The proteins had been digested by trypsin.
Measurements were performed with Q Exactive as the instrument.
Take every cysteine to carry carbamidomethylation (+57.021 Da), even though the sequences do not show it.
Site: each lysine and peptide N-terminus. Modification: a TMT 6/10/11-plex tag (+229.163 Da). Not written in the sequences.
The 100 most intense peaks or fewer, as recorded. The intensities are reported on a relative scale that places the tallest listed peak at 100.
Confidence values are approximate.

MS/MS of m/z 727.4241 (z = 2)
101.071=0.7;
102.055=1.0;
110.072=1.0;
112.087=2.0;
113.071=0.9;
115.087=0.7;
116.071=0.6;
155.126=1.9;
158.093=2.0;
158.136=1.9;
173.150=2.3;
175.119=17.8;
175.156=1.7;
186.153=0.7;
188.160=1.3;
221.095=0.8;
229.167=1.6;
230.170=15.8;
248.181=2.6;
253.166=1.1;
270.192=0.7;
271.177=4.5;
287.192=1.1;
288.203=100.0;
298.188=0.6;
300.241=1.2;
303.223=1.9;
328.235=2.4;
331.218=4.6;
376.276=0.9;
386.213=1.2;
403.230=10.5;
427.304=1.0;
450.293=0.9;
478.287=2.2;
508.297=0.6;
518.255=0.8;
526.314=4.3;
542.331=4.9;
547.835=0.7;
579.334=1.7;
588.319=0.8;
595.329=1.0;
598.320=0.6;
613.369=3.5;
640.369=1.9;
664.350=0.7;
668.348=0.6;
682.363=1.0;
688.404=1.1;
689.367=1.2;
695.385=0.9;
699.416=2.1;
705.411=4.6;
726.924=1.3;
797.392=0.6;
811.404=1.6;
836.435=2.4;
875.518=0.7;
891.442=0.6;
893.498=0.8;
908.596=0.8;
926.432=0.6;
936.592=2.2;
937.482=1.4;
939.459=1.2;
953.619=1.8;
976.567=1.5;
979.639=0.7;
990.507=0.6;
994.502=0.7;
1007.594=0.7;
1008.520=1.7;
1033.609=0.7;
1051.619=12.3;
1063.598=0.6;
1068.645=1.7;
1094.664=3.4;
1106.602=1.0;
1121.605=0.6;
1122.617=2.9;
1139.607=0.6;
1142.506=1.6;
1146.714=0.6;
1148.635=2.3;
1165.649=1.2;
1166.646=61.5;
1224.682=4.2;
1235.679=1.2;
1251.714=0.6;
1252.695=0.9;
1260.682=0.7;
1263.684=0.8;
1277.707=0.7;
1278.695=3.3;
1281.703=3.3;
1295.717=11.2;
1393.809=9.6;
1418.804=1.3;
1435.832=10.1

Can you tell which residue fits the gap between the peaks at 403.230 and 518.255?
The gap amounts to 115.025; the matching residue is aspartate (D) at residue mass 115.027.

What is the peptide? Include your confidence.
TFTKDDIR - secure

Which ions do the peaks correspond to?
y2	288.203
b6	1166.646
y1	175.119
cleaved tag	230.170
b5	1051.619
y3	403.230
b1	331.218
y2-NH3	271.177
b5 2+	526.314
b6-H2O	1148.635
b4	936.592
b2	478.287
y1-NH3	158.093
imm R-NH3	112.087
b7 2+	640.369
a1	303.223
b3	579.334
y6	976.567
int TKDD	689.367
y7-NH3	1106.602
a2	450.293
a4	908.596
y4	518.255
int KDD	588.319
y5	875.518
y2-H2O	270.192
b5-H2O	1033.609